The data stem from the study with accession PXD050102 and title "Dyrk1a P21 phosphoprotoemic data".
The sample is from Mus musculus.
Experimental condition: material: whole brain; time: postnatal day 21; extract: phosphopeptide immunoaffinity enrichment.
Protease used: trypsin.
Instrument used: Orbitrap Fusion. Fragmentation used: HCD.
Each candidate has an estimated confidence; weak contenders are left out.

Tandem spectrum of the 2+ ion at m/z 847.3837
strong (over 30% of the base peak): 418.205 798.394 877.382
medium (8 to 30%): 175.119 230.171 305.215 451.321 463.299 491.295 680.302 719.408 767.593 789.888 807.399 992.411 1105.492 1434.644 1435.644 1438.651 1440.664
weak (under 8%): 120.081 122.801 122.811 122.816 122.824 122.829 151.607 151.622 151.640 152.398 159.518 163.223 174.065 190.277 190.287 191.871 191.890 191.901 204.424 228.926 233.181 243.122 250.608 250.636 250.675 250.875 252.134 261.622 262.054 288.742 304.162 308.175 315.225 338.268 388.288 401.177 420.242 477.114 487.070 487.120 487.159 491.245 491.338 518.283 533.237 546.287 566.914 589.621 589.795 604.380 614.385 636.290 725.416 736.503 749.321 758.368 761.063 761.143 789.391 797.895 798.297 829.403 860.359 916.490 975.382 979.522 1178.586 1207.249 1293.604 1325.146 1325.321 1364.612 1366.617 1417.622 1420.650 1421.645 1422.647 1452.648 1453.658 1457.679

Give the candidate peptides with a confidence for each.
  (tmtpro)-WLDGAS(ph)FDNER (high)

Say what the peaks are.
imm F 120.081; y1 175.119; y2 304.162; intact tag 305.215; y3-NH3 401.177; y3 418.205; a1 463.299; b1 491.295; y4 533.237; b2 604.380; y5 680.302; b3 719.408; y6-H3PO4 749.321; p-H3PO4 2+ 798.394; y8-H3PO4 877.382; b6-H3PO4 916.490; y9-H3PO4 992.411; y10-H3PO4 1105.492; b8-H3PO4 1178.586

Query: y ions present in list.
y1, y2, y3, y4 and y5.

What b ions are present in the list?
b1, b2 and b3.